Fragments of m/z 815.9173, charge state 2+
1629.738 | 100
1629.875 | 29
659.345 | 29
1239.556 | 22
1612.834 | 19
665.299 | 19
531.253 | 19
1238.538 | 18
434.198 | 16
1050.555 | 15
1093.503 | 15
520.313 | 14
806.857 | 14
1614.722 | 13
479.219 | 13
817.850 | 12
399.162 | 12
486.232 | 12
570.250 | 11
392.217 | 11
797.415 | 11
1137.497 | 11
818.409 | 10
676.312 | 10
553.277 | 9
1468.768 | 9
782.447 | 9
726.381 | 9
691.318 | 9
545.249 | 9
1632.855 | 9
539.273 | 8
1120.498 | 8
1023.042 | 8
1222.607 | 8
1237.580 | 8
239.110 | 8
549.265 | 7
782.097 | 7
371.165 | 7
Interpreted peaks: 392.217 [y3] | 520.313 [y4] | 782.447 [y6] | 1050.555 [y9] | 434.198 [b4] | 1093.503 [b10-H2O] | 1222.607 [b11-NH3]
Proposed peptides:
  QFGTFPGNYVKPLY (good, 90%)
PTMs: none
Error: +0.6 ppm
Explained intensity: 15%
Backbone bonds with an ion: 5 of 13
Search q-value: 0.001
Specificity: one end was not made by the enzyme
Order not shown by the fragments: Q1-T4, P6-N8, Y9-V10, P12-Y14

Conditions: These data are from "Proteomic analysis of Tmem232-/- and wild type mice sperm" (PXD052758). The sample material stems from Mus musculus. Conditions of this sample: material: sperm from caudal epididymis; time: 8 weeks old; multiplexed genotypes: Tmem232 knockout and wild type. Peptides were generated by digestion with trypsin. Data acquired on timsTOF Pro. Note that fragments of known charge are reported as if singly charged.